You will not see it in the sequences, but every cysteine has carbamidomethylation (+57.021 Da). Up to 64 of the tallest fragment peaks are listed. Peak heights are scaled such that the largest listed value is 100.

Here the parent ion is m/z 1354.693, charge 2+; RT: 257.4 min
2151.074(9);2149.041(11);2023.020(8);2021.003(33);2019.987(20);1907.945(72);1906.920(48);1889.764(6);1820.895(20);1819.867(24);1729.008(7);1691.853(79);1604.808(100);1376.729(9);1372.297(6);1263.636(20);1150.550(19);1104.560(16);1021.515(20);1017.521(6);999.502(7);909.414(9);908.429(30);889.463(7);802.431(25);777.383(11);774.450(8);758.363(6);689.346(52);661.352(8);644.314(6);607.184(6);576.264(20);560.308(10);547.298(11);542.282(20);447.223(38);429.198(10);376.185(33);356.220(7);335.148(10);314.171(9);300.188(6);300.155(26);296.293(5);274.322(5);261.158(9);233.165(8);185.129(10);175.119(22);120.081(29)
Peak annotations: 175.12 = y(1); 335.15 = y(2); 547.30 = y(4); 777.38 = y(6); 908.43 = y(7); 1021.52 = y(8); 1150.55 = y(9); 1263.64 = y(10); 1376.73 = y(11); 1604.81 = y(13); 1691.85 = y(14); 1906.92 = y(16); 2149.04 = y(18); 261.16 = b(2); 376.19 = b(3); 447.22 = b(4); 560.31 = b(5); 689.35 = b(6); 802.43 = b(7); 889.46 = b(8); 1017.52 = b(9); 1104.56 = b(10); 999.50 = b(9)-H2O; 233.17 = a(2); 661.35 = a(6); 185.13 = AL internal; 300.16 = LDA internal; 314.17 = ALE internal; 429.20 = DALE internal; 120.08 = Imm-F
Best hit: FLDALELSQSPMLLELMTEVLCR (99%)
Explained intensity: 69%; Protein match: DNA-dependent protein kinase catalytic subunit (PRKDC, P78527); Residues: 1746-1768; Organism: Homo sapiens; Order not fixed by the main ion series: F1-L2, P11-M12, T18-E19, V20-L21

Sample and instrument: Species sampled: Homo sapiens. Conditions of this sample: material: cell line; strain: TOV112DR. Enzyme used for proteolysis: trypsin. Frag. method: HCD.